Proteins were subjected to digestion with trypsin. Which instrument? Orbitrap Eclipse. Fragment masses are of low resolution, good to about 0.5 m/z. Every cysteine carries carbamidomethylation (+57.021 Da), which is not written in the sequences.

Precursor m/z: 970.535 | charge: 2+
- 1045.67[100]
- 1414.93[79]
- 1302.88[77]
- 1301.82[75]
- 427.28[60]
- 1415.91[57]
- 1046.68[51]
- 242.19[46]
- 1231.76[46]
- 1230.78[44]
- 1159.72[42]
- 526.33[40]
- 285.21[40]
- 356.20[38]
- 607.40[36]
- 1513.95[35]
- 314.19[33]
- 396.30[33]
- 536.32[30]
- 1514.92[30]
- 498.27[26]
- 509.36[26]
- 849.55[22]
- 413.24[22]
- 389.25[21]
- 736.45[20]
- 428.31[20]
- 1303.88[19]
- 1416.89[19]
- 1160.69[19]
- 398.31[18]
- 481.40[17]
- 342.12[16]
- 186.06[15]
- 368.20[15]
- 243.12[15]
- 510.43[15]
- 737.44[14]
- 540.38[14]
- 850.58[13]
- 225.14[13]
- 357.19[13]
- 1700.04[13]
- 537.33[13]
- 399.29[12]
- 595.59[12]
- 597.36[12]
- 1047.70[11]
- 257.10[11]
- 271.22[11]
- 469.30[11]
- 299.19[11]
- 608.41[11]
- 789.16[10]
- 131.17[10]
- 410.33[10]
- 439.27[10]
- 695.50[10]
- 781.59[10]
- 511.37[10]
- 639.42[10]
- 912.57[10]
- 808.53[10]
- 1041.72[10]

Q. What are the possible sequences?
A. IQNAVIAANPVLEAFGNAK 99%

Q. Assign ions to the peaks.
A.
1045.67  y10
1414.93  y14
1302.88  y13 M+1
1301.82  y13
427.28  b4
1415.91  y14 M+1
1046.68  y10 M+1
242.19  b2
1230.78  y12
1159.72  y11
526.33  b5
356.20  b3
607.40  y6
1513.95  y15
314.19  y3-H2O
536.32  y5
1514.92  y15 M+1
509.36  b5-NH3
849.55  y8
389.25  y4
736.45  y7
428.31  b4 M+1
1160.69  y11 M+1
850.58  y8 M+1
225.14  b2-NH3
357.19  b3 M+1
537.33  y5 M+1
608.41  y6 M+1
410.33  b4-NH3
781.59  b8
639.42  b6

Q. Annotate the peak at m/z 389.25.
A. mz=389.25; ion=y4; description=the last 4 residues (GNAK), charge 1+